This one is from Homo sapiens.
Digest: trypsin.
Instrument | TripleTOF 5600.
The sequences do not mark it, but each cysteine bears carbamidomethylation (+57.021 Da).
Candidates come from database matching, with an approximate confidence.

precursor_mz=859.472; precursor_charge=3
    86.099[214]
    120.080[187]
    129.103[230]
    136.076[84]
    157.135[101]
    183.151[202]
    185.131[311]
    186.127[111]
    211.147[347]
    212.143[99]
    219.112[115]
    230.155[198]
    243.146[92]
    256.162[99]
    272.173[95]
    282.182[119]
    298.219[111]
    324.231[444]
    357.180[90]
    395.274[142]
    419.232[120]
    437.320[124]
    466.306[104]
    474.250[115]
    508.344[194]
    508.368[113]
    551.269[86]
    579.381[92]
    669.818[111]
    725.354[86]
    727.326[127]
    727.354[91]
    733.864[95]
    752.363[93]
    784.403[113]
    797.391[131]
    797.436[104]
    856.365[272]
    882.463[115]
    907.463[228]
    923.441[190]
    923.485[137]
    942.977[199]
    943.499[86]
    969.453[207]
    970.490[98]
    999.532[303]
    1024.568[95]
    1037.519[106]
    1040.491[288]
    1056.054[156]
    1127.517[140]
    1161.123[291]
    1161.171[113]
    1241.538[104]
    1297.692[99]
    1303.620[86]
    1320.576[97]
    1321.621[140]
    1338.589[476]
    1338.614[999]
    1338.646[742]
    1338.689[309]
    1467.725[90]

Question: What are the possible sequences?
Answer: ALAPLLLAFVTKPNSALESCSFAR
Estimated confidence: near certain, 99%

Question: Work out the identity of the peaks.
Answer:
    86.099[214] immonium L/I
    120.080[187] immonium F
    129.103[230] ?
    136.076[84] ?
    157.135[101] a2
    183.151[202] ?
    185.131[311] b2
    186.127[111] ?
    211.147[347] ?
    212.143[99] ?
    219.112[115] ?
    230.155[198] ?
    243.146[92] ?
    256.162[99] b3
    272.173[95] ?
    282.182[119] internal LAP
    298.219[111] ?
    324.231[444] internal PLL
    357.180[90] ?
    395.274[142] ?
    419.232[120] internal AFVT
    437.320[124] ?
    466.306[104] b5
    474.250[115] ?
    508.344[194] ?
    508.368[113] ?
    551.269[86] ?
    579.381[92] b6
    669.818[111] y12++
    725.354[86] y13-NH3++
    727.326[127] y6
    727.354[91] ?
    733.864[95] y13++
    752.363[93] ?
    784.403[113] ?
    797.391[131] ?
    797.436[104] ?
    856.365[272] y7
    882.463[115] ?
    907.463[228] y16++
    923.441[190] ?
    923.485[137] ?
    942.977[199] y17++
    943.499[86] ?
    969.453[207] y8
    970.490[98] ?
    999.532[303] y18++
    1024.568[95] ?
    1037.519[106] ?
    1040.491[288] y9
    1056.054[156] y19++
    1127.517[140] y10
    1161.123[291] y21++
    1161.171[113] ?
    1241.538[104] y11
    1297.692[99] ?
    1303.620[86] ?
    1320.576[97] y12-H2O
    1321.621[140] ?
    1338.589[476] ?
    1338.614[999] y12
    1338.646[742] ?
    1338.689[309] ?
    1467.725[90] ?

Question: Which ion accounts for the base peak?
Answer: The signal at m/z 1338.614 is annotated y12: the last 12 residues (PNSALESCSFAR), charge 1+.

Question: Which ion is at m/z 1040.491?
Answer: At m/z 1040.491: y9, corresponding to the last 9 residues (ALESCSFAR), charge 1+.

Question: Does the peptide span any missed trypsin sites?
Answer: None.